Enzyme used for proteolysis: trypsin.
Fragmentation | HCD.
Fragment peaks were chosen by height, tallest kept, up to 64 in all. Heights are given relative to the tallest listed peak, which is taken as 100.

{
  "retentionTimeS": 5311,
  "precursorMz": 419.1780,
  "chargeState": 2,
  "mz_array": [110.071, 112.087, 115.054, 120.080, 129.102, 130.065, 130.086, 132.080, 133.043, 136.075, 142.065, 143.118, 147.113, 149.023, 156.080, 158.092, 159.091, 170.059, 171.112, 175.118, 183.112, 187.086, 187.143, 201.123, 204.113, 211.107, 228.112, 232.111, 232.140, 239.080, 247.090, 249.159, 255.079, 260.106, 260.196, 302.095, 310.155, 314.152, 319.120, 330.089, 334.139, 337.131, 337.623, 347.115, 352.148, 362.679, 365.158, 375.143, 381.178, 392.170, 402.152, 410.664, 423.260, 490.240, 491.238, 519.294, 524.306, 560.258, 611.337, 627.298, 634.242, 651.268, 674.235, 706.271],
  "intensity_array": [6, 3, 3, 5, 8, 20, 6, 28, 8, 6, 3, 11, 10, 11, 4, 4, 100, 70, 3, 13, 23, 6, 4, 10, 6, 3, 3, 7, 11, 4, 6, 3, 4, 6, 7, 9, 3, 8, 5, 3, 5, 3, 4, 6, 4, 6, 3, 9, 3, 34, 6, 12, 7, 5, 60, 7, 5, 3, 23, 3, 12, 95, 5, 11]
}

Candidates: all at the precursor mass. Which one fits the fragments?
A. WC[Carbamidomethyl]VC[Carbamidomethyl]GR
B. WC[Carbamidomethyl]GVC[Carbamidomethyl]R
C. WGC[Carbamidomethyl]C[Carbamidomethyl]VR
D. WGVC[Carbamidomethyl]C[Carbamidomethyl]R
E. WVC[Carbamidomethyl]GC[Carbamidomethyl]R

Answer: A

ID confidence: 0.99
Fragment matches: 159.091 immonium W | 651.268 y5 | 491.238 y4 | 392.170 y3 | 175.118 y1 | 634.242 y5-NH3 | 410.664 parent-NH3²⁺ | 232.140 y2 | 375.143 y3-NH3 | 133.043 immonium C(cam) | 232.111 internal C[Carbamidomethyl]V-CO | 260.106 internal C[Carbamidomethyl]V | 347.115 b2 | 319.120 a2 | 158.092 y1-NH3 | 112.087 immonium R-NH3